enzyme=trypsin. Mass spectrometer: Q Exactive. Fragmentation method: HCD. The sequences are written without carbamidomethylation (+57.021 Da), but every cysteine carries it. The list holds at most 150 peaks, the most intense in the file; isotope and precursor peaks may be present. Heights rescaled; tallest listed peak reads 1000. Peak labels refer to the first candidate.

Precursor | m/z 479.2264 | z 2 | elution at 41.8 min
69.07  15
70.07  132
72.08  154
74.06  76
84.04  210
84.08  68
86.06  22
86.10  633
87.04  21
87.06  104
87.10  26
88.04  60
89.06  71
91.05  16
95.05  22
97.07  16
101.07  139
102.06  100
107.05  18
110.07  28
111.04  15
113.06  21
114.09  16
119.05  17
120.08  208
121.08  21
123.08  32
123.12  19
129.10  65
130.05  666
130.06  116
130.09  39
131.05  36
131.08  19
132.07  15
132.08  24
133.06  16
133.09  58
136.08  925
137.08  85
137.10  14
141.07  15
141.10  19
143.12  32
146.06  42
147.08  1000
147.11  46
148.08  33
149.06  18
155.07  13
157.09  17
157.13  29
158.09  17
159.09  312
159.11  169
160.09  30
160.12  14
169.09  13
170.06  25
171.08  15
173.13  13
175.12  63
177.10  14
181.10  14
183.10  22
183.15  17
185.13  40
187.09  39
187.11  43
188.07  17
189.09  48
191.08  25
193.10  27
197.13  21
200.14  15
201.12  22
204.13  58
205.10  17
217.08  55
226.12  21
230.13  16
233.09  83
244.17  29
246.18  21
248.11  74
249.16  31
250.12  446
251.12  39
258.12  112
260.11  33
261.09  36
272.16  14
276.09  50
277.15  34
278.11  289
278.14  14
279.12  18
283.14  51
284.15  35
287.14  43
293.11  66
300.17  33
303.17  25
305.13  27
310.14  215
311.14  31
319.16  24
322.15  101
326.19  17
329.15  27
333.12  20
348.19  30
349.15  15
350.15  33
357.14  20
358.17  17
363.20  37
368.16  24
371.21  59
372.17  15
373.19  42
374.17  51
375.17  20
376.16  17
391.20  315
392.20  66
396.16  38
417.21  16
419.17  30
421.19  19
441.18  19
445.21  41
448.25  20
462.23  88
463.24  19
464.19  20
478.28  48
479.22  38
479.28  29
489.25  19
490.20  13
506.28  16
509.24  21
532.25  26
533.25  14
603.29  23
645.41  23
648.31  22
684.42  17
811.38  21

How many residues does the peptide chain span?
Peptide length = 7 residues.

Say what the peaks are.
147.08 y_1, 310.14 y_2, 278.11 b_2, 391.20 b_3, 462.23 b_4, 648.31 b_5, 811.38 b_6, 130.05 y_1-NH3, 293.11 y_2-NH3, 260.11 b_2-H2O, 261.09 b_2-NH3, 373.19 b_3-H2O, 374.17 b_3-NH3, 445.21 b_4-NH3, 87.06 a_1, 250.12 a_2, 363.20 a_3, 479.22 precursor(2+), 157.13 int LA-CO, 185.13 int LA, 230.13 int AW-CO, 249.16 int YL-CO, 258.12 int AW, 277.15 int YL, 322.15 int WY-CO, 348.19 int YLA, 350.15 int WY, 371.21 int LAW, 421.19 int AWY, 84.04 Imm-Q-NH3, 86.10 Imm-L/I, 101.07 Imm-Q, 136.08 Imm-Y, 159.09 Imm-W, 87.10 Imm-L/I 13C, 131.05 y_1-NH3 13C, 137.08 Imm-Y 13C, 148.08 y_1 13C, 160.09 Imm-W 13C, 251.12 a_2 13C, 279.12 b_2 13C, 311.14 y_2 13C, 375.17 b_3-NH3 13C, 392.20 b_3 13C, 463.24 b_4 13C

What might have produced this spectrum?
NYLAWYQ
Match probability: 90%

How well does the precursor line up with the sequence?
-1.0 ppm, based on a calculated m/z of 479.2269.

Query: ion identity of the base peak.
Ion: y_1. m/z: 147.08. Corresponds to the last residue (Q), charge 1+.